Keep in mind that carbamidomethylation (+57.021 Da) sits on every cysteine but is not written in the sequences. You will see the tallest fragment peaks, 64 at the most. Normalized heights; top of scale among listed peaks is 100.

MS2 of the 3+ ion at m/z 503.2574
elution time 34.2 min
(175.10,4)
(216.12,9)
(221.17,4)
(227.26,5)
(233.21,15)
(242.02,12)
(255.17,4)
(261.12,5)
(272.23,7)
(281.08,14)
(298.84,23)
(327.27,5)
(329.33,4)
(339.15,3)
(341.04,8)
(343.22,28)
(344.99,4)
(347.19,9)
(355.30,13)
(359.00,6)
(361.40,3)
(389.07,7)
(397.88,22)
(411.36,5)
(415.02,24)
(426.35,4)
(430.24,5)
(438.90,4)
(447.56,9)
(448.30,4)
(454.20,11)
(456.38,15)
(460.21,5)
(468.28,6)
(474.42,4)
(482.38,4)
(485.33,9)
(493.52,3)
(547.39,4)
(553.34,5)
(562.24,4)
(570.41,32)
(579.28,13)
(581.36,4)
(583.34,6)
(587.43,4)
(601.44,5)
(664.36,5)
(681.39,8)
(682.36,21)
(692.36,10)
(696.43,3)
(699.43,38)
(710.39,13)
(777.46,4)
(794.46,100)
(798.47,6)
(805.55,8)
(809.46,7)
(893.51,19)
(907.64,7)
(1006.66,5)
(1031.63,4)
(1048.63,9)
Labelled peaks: y6 = 699.43; y5 = 570.41; y3 = 343.22; y6-NH3 or a6 = 682.36; y4 = 456.38; b6 = 710.39; b6-H2O = 692.36; y9 = 1048.63; b2 = 216.12; b3 = 347.19; y6-H2O = 681.39; y2 = 272.23; b7 = 809.46; y7 = 798.47; b10^2 = 583.34; b4 = 460.21; y5-NH3 = 553.34; b5 = 547.39; y10^2 = 581.36; y1 = 175.10; y2-NH3 = 255.17
Assignment: SQMISYVENIAPR 99%
Molecular formula: C65H106N18O21S | Calculated monoisotopic mass: 1506.7501 Da | Mass error: +0.2 ppm | Matched intensity: 36% | Neutral mass: 1506.750 Da

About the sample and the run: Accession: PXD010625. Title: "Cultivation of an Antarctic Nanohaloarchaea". Conditions of this sample: run type: fraction series; organism: Candidatus Nanohaloarchaeum antarcticus with Halorubrum lacusprofundi (enrichment co-culture); material: cells (whole cell protein extract); extract: SDS-PAGE gel slice, in-gel trypsin digest; fraction: gel slice 95-175 kDa. Proteolysis: trypsin. Acquired on Orbitrap Fusion Lumos. The fragment scans are low resolution (about ±0.5 m/z).